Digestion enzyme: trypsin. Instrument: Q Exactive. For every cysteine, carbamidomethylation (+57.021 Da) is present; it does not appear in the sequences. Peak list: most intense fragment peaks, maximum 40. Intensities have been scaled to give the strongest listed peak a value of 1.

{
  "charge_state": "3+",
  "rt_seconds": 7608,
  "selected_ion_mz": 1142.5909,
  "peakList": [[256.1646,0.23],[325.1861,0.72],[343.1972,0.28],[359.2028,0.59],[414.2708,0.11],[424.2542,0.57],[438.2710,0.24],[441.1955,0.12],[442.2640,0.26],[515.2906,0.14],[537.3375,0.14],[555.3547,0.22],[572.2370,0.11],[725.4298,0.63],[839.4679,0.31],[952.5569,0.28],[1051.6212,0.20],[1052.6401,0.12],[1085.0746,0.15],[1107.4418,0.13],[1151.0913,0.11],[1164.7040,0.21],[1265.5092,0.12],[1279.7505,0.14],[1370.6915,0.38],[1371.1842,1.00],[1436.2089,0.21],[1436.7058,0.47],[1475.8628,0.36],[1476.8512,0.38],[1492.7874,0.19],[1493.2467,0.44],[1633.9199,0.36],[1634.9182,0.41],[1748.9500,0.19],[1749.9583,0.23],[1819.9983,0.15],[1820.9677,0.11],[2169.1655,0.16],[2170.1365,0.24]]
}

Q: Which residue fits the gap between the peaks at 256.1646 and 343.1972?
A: The observed gap, 87.0326, agrees with the residue mass of serine (S), 87.0320.

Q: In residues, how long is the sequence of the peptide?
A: Peptide length = 33 residues.

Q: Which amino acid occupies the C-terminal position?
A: Arginine [R].

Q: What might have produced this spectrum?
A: GVVSVIMPVEDMPHDAN[Deamidated]GTPVDIVLNPLGVPSR (prob. 95%)

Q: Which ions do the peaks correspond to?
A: 256.1646 (b(3)), 325.1861 (b(4)-H2O), 343.1972 (b(4)), 359.2028 (y(3)), 414.2708 (a(5)), 424.2542 (b(5)-H2O), 438.2710 (internal LNPL), 441.1955 (internal PVED), 442.2640 (b(5)), 515.2906 (y(5)), 537.3375 (b(6)-H2O), 555.3547 (b(6)), 572.2370 (internal PVEDM), 725.4298 (y(7)), 839.4679 (y(8)), 952.5569 (y(9)), 1051.6212 (y(10)), 1085.0746 (y(21)++), 1164.7040 (y(11)), 1279.7505 (y(12)), 1370.6915 (y(26)++), 1371.1842 (y(26)++ isotope), 1436.2089 (y(27)++), 1436.7058 (y(27)++ isotope), 1475.8628 (y(14)), 1633.9199 (y(16)), 1634.9182 (y(16) isotope), 1748.9500 (y(17)), 1749.9583 (y(17) isotope), 1819.9983 (y(18)), 2169.1655 (y(21))

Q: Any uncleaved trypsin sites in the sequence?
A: Zero.

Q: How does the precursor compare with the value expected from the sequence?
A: m/z (calc) = 1142.5863; error = +4.0 ppm.

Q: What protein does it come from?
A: DNA-directed RNA polymerase subunit beta (rpoB, Q51561), residues 1091 to 1123.

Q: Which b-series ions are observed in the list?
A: b3, b4, b5 and b6.